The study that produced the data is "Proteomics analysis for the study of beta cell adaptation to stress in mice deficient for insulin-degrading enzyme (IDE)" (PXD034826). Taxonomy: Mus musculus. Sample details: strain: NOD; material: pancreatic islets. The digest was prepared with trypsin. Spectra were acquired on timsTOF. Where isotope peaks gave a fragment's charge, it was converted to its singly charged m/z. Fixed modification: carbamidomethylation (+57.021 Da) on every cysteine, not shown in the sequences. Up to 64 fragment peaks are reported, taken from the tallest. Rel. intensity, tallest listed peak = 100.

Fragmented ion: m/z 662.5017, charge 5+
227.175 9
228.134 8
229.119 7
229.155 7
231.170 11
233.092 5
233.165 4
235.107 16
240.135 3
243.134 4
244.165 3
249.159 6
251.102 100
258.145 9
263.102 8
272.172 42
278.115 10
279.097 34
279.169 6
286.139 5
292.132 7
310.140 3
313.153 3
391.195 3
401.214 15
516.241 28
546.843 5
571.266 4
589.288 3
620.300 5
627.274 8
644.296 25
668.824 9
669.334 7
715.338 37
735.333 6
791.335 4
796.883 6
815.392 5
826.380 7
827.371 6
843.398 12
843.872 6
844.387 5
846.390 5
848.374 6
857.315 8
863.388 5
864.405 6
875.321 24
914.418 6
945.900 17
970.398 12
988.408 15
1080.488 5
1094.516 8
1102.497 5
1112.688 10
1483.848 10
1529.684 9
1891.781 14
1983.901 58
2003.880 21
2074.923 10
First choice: unknown